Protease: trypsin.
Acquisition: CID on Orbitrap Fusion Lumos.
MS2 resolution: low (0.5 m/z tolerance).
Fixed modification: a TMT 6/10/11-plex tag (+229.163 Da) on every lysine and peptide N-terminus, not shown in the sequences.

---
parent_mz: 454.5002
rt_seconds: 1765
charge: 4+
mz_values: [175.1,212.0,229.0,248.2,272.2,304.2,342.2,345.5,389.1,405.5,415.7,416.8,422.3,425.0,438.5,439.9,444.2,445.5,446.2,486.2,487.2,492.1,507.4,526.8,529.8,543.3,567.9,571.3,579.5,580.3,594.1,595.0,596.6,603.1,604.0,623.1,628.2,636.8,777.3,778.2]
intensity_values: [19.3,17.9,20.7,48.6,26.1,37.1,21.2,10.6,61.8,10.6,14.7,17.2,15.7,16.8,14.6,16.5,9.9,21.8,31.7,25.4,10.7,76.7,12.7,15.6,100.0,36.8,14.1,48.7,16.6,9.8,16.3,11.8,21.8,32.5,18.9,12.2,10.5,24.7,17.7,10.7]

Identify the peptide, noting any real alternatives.
NNISSGHVPHGPLTR, 99%

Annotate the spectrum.
y3 or y7²⁺ 389.1 | b3 571.3 | y5 543.3 | y5²⁺ 272.2 | y4 486.2 | b10²⁺ 636.8 | y1 175.1 | y7 777.3 | y11²⁺ 579.5 | y9²⁺ 507.4 | y12²⁺ 623.1 | y7+i 778.2 | y4+i 487.2 | b11³⁺ 444.2

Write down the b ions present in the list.
b3, b10 and b11.

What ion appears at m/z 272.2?
The signal at m/z 272.2 is annotated y5²⁺: the last 5 residues (GPLTR), charge 2+.

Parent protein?
Double-stranded RNA-binding protein Staufen homolog 1 (STAU1, O95793), residues 474 to 488.